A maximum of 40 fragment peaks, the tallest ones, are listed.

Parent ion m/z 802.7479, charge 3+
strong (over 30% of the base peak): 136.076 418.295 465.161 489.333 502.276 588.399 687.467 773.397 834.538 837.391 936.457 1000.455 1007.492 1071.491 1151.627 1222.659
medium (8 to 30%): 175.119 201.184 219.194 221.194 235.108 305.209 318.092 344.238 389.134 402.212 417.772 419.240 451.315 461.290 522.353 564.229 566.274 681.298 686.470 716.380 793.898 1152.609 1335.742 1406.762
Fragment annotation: imm. Y at 136.076; y1 at 175.119; internal FS at 235.108; internal SDD at 318.092; y3-NH3 at 402.212; b1 at 418.295; y3 at 419.240; internal FSDD at 465.161; b2 at 489.333; y4-CH4SO at 502.276; y4 at 566.274; b3 at 588.399; y5 at 681.298; b4 at 687.467; y7-CH4SO at 773.397; b5 at 834.538; y7 at 837.391; y8-CH4SO at 936.457; y8 at 1000.455; y9-CH4SO at 1007.492; y9 at 1071.491; b8 at 1151.627; b9 at 1222.659; b10 at 1335.742
Candidate peptides:
1. (+304.21)-LAVVFSDDALAYGVN(+0.98)M(+15.99)PFR, 99%
Formula: C103[13C]7H168N25[15N]O32S
Theoretical neutral mass: 2405.2244 Da
Mass error: -1.0 ppm
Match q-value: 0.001
Protein: Helicase ATP-binding domain-containing protein (PTTT1_LOCUS40659, A0A8J9X5G1)
Location: 788-806
Observed mass: 2405.222 Da

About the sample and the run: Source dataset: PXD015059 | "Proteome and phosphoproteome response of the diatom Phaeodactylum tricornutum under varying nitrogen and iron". Sample source (organism): Phaeodactylum tricornutum. Proteolysis was carried out with trypsin. The mass spectrometer used for acquisition was LTQ Orbitrap Velos.